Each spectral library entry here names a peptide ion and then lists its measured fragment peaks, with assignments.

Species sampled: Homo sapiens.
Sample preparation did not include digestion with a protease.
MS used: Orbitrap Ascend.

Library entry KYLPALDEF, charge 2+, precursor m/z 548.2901
120.081[30%] imm(F)
129.102[5%]
132.102[9%]
136.076[16%] imm(Y)
155.082[3%]
157.097[6%]
159.092[5%]
166.086[14%] y1
173.093[10%]
173.128[3%]
183.149[4%]
185.092[11%]
188.071[18%]
197.165[5%]
201.087[8%]
201.123[3%]
205.097[8%]
217.082[5%]
219.134[9%]
223.108[8%]
229.154[4%]
245.077[4%]
277.118[8%] y2-H2O
282.181[4%] int. LPA
292.129[14%]
292.167[4%] b2
326.171[3%]
371.172[4%]
387.240[5%] b3-H2O
389.182[44%]
397.208[9%] int. PALD
405.251[13%] b3
412.720[3%]
448.251[3%]
473.239[4%]
489.235[3%]
491.820[4%]
496.289[19%]
526.251[5%] int. PALDE
534.366[3%]
573.341[5%] b5
593.341[4%]
617.331[3%]
649.325[3%]
678.430[39%]
686.425[11%] b6
691.332[12%] y6
705.361[3%]
706.425[100%]
706.504[3%]
731.354[8%]
739.341[7%]
769.350[6%]
782.409[39%]
801.452[16%] b7
824.433[4%]
833.471[3%]
852.424[24%]
862.517[3%]
890.507[16%]
895.496[5%]
930.493[16%] b8
965.509[7%]
1095.715[27%]
Estimated confidence: near certain

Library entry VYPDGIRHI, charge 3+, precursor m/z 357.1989
110.071[4%] imm(H)
119.049[4%]
120.081[4%]
132.102[2%] y1
136.076[100%] imm(Y)
141.102[1%]
147.044[2%]
185.092[11%] int. PD-CO
213.087[11%] int. PD
223.155[1%]
233.128[1%]
235.144[44%] a2
263.139[3%] b2
269.161[6%] y2
270.109[3%] int. PDG
270.976[1%]
285.010[2%]
287.007[5%]
313.209[1%]
318.870[4%]
319.205[9%]
327.214[6%] int. GIR
337.187[1%]
341.018[3%]
341.542[1%]
345.224[1%]
355.198[2%]
359.028[2%]
373.227[1%]
381.227[1%]
395.722[1%]
425.263[6%] y3
429.217[1%]
436.278[1%]
442.241[6%] int. DGIR
448.779[2%]
451.266[2%]
460.252[2%]
464.273[4%] int. GIRH
482.283[9%]
485.759[1%] y8++
505.323[1%]
538.346[3%] y4
539.294[6%] int. PDGIR
550.336[4%]
557.306[2%]
560.330[2%]
578.341[2%] y5-NH3
579.298[3%]
595.368[74%] y5
597.312[9%]
648.359[7%]
676.352[18%] int. PDGIRH
692.385[3%] y6-H2O
693.370[3%] y6-NH3
694.364[39%]
710.395[72%] y6
720.375[2%]
789.436[5%] y7-H2O
807.448[53%] y7
849.542[1%]
867.562[3%]
909.521[5%]
1068.682[11%]
Estimated confidence: near certain